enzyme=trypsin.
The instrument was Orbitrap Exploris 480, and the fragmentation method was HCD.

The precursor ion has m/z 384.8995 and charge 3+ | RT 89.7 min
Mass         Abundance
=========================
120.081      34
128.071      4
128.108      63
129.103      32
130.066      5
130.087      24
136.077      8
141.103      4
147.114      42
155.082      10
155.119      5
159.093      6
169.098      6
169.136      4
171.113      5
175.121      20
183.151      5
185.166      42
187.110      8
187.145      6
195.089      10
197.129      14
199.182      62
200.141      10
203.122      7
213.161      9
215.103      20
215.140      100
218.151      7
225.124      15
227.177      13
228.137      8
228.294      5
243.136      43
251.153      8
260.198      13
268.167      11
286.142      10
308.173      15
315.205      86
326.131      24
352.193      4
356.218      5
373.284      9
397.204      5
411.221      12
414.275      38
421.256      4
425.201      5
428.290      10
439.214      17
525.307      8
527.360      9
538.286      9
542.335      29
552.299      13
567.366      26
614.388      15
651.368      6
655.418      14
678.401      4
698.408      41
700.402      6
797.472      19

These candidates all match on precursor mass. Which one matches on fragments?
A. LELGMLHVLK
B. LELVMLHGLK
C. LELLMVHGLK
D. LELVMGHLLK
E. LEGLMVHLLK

Option D: LELVMGHLLK. Count of matched b and y ions: 5 for A, 7 for B, 5 for C, 9 for D and 5 for E.

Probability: 99%
Matched peaks:
- y1-H2O, 129.103
- y1-NH3, 130.087
- y1, 147.114
- y3++, 187.145
- a2, 215.140
- b2-H2O, 225.124
- b2, 243.136
- y2, 260.198
- int GHL, 308.173
- int MGH, 326.131
- b3, 356.218
- y3, 373.284
- int GHLL, 421.256
- int VMGH, 425.201
- int MGHL, 439.214
- y5, 567.366
- y6, 698.408
- y7, 797.472